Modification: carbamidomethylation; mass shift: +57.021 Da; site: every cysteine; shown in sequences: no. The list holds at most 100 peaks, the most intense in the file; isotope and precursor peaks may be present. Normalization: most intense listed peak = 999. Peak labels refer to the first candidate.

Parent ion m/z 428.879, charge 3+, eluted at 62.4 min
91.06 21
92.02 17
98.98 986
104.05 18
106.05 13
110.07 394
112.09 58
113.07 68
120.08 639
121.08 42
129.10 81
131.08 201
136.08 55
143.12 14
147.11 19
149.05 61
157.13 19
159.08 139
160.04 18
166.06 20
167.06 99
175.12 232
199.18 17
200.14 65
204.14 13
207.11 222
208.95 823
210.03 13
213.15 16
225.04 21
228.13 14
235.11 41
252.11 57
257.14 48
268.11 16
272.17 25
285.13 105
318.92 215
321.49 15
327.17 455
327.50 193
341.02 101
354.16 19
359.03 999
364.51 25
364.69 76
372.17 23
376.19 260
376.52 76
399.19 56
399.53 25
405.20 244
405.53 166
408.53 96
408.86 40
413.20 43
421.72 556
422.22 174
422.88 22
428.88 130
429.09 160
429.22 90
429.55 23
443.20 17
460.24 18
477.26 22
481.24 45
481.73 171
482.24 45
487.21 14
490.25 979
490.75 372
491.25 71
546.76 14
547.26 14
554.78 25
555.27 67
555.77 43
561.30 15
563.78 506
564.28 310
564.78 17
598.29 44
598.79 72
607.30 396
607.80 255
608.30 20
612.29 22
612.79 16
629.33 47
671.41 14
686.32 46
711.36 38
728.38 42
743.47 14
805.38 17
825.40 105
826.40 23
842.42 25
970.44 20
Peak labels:
- y7 2+, 490.25
- immonium F, 120.08
- y6 2+, 421.72
- y8 2+, 563.78
- y7 3+, 327.17
- y9 2+, 607.30
- immonium H, 110.07
- y7 2+ isotope, 490.75
- y8 2+ isotope, 564.28
- y8 3+, 376.19
- y9 2+ isotope, 607.80
- y9 3+, 405.20
- y1, 175.12
- int(SF-CO), 207.11
- a2, 131.08
- y7 3+ isotope, 327.50
- y6 2+ isotope, 422.22
- y7-NH3 2+, 481.73
- y9 3+ isotope, 405.53
- b2, 159.08
- p 3+, 428.88
- int(FH), 285.13
- y6-NH3, 825.40
- p 3+ isotope, 429.22
- y8 3+ isotope, 376.52
- y5 2+, 364.69
- y9-NH3 2+, 598.79
- y7 2+ 2nd isotope, 491.25
- y8-NH3 2+, 555.27
- immonium R-NH3, 112.09
- int(HN), 252.11
- immonium Y, 136.08
- int(FH-CO), 257.14
- y7-NH3 2+ isotope, 482.24
- y7-H2O 2+, 481.24
- y9-H2O 2+, 598.29
- y6-NH3 2+, 413.20
- y8-NH3 2+ isotope, 555.77
- y5, 728.38
- immonium F isotope, 121.08
- int(SF), 235.11
- y5-NH3, 711.36
- y8-H2O 2+, 554.78
- y6, 842.42
- p 3+ 2nd isotope, 429.55
- int(SFH), 372.17
- y3-NH3, 477.26
- p-H2O 3+, 422.88
- y9 2+ 2nd isotope, 608.30
- int(SFH-H2O), 354.16
- b4, 443.20
- y8 2+ 2nd isotope, 564.78
- b9-H2O 2+ isotope, 547.26
- b9-H2O 2+, 546.76
Interpretation: ASFHNFSYRR
Confidence in the match: very high
Alternative assignments: none in contention
Modifications: none; Formula: C58H81N19O15; Share of listed intensity explained: 66%; Observed mass: 1283.615 Da; Order taken from the database: F6-R9

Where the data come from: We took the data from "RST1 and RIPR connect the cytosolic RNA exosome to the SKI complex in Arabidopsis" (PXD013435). Sample organism: Arabidopsis thaliana. Digestion was done with trypsin. Tandem mass spectra were obtained on Q Exactive.